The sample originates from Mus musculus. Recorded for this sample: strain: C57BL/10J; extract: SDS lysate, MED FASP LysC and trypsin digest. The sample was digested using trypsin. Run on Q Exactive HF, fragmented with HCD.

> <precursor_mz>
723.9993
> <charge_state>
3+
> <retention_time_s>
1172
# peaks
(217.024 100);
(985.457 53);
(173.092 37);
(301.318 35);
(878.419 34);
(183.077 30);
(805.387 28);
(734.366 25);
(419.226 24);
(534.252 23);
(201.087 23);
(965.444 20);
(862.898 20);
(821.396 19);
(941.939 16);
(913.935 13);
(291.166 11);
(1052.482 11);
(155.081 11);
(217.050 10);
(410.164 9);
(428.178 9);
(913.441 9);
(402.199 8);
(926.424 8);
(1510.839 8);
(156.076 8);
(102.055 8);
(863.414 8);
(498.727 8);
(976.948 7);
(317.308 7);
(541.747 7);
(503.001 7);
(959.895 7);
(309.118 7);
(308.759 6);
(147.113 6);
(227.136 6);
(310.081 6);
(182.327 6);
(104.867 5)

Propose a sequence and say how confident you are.
* EASGTDVRQSSSSGSSIDQGSK [0.99]

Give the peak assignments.
* 147.113 = y1
* 291.166 = y3
* 419.226 = y4
* 534.252 = y5
* 734.366 = y7
* 821.396 = y8
* 878.419 = y9
* 965.444 = y10
* 1052.482 = y11
* 805.387 = y16++
* 862.898 = y17++
* 913.441 = y18++
* 941.939 = y19++
* 985.457 = y20++
* 201.087 = b2
* 402.199 = y4-NH3
* 976.948 = y20-NH3++
* 183.077 = b2-H2O
* 428.178 = b5-H2O
* 926.424 = b9-H2O
* 102.055 = a1
* 173.092 = a2
* 913.935 = y18++ iso1

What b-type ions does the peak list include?
b2.

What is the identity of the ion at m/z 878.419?
Peak at m/z 878.419, assigned y9: the last 9 residues (GSSIDQGSK), charge 1+.

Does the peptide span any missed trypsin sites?
1: after R8.

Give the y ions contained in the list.
y1, y3, y4, y5, y7, y8, y9, y10, y11, y16, y17, y18, y19 and y20.